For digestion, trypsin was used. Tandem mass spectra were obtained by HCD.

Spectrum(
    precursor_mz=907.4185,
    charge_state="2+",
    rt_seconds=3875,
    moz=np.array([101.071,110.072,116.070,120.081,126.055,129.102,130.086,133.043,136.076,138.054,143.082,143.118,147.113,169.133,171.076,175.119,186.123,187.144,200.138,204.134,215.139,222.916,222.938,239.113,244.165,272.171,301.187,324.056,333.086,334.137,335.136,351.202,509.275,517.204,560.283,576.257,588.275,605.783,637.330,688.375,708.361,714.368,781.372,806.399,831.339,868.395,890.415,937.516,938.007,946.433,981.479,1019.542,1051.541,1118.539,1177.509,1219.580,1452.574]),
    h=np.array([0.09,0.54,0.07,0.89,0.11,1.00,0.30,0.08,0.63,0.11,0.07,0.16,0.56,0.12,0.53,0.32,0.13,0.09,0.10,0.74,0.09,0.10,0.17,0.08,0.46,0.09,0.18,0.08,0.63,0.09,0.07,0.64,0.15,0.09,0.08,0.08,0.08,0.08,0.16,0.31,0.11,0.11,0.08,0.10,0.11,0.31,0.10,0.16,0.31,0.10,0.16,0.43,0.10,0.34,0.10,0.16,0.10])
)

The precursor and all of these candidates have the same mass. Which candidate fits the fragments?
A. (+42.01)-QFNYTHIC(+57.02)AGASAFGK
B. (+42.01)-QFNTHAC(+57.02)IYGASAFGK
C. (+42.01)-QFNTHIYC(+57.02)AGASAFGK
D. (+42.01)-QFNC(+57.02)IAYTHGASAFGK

A, which is (+42.01)-QFNYTHIC(+57.02)AGASAFGK.

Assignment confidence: 0.99
Explained peaks: y1 147.113, y2 204.134, y3 351.202, y5 509.275, y7 637.330, y8 708.361, y9 868.395, y10 981.479, y11 1118.539, y12 1219.580, b1 171.076, b7 946.433, b9 1177.509, y1-H2O 129.102, y1-NH3 130.086, y2-H2O 186.123, a1 143.082, internal TH 239.113, immonium Q 101.071, immonium H 110.072, immonium F 120.081, immonium C(cam) 133.043, immonium Y 136.076